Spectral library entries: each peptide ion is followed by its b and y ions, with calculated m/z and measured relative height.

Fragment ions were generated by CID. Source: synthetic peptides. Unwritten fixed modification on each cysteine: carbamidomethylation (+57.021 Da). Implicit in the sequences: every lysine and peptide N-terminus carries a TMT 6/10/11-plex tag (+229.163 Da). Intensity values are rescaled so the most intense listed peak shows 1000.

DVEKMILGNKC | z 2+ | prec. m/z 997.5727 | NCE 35
345.197 (179) "b1"
444.266 (36) "b2"
531.307 (18) "b5^2+"
536.306 (71) "y2"
573.308 (71) "b3"
587.849 (18) "b6^2+"
644.391 (36) "b7^2+"
650.349 (71) "y3"
672.902 (18) "b8^2+"
707.371 (357) "y4"
711.422 (161) "y8^2+"
729.923 (36) "b9^2+"
775.944 (54) "y9^2+"
820.455 (339) "y5"
825.478 (1000) "y10^2+"
908.552 (518) "b10^2+"
930.566 (232) "b4"
933.539 (303) "y6"
1061.607 (232) "b5"
1064.579 (161) "y7"
1174.691 (268) "b6"
1287.775 (250) "b7"
1344.796 (71) "b8"
1421.837 (89) "y8"
1458.839 (71) "b9"
1550.880 (54) "y9"
1649.948 (54) "y10"

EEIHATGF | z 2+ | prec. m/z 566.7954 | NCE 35
166.086 (20) "y1"
223.108 (70) "y2"
324.155 (70) "y3"
359.213 (30) "b1"
369.703 (1000) "b4^2+"
395.193 (70) "y4"
405.221 (720) "b5^2+"
455.745 (990) "b6^2+"
484.256 (820) "b7^2+"
488.255 (280) "b2"
532.251 (90) "y5"
601.339 (390) "b3"
645.336 (90) "y6"
738.398 (480) "b4"
809.435 (320) "b5"

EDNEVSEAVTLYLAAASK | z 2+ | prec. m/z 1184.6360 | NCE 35
359.213 (40) "b1"
376.276 (140) "y1"
463.308 (120) "y2"
474.240 (190) "b2"
534.345 (230) "y3"
583.853 (20) "y9^2+"
588.283 (100) "b3"
605.382 (260) "y4"
633.387 (20) "y10^2+"
676.419 (180) "y5"
717.325 (150) "b4"
733.427 (20) "y12^2+"
789.503 (150) "y6"
816.394 (170) "b5"
826.477 (80) "y14^2+"
890.998 (20) "y15^2+"
903.426 (170) "b6"
952.567 (230) "y7"
1032.468 (320) "b7"
1065.651 (200) "y8"
1103.505 (270) "b8"
1166.698 (1000) "y9"
1202.574 (290) "b9"
1265.767 (160) "y10"
1303.621 (150) "b10"
1336.804 (120) "y11"
1416.706 (130) "b11"
1465.846 (60) "y12"
1552.878 (150) "y13"
1579.769 (250) "b12"
1651.947 (90) "y14"
1692.853 (130) "b13"
1763.890 (110) "b14"
1780.989 (50) "y15"
1834.927 (20) "b15"
1895.032 (190) "y16"
1905.964 (30) "b16"
1992.996 (20) "b17"

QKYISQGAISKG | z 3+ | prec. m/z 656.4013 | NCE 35
358.229 (224) "b1"
433.297 (188) "y2"
439.779 (565) "b3^2+"
445.269 (35) "y7^2+"
496.321 (835) "b4^2+"
520.329 (741) "y3"
539.837 (471) "b5^2+"
603.866 (812) "b6^2+"
632.377 (929) "b7^2+"
633.413 (565) "y4"
667.895 (1000) "b8^2+"
704.450 (212) "y5"
715.487 (59) "b2"
724.437 (600) "b9^2+"
761.472 (659) "y6"
767.953 (259) "b10^2+"
805.488 (259) "y11^2+"
878.550 (82) "b3"
889.530 (141) "y7"
976.562 (541) "y8"
991.634 (118) "b4"
1078.666 (47) "b5"
1089.646 (71) "y9"
1206.725 (24) "b6"
1252.710 (47) "y10"
1334.783 (24) "b8"
1447.867 (12) "b9"

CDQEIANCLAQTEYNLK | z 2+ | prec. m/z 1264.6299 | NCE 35
376.276 (150) "y1"
390.201 (70) "b1"
489.360 (180) "y2"
505.228 (780) "b2"
603.403 (250) "y3"
633.286 (290) "b3"
734.887 (110) "y10^2+"
762.329 (1000) "b4"
766.466 (520) "y4"
827.427 (20) "y12^2+"
875.413 (810) "b5"
883.969 (20) "y13^2+"
895.509 (350) "y5"
946.450 (590) "b6"
948.490 (90) "y14^2+"
996.556 (650) "y6"
1012.520 (20) "y15^2+"
1060.493 (470) "b7"
1124.615 (410) "y7"
1195.652 (690) "y8"
1220.524 (390) "b8"
1308.736 (240) "y9"
1333.608 (340) "b9"
1404.645 (470) "b10"
1468.767 (340) "y10"
1532.703 (290) "b11"
1582.810 (370) "y11"
1633.751 (70) "b12"
1653.847 (530) "y12"
1762.794 (170) "b13"
1766.931 (170) "y13"
1895.973 (70) "y14"
1925.857 (80) "b14"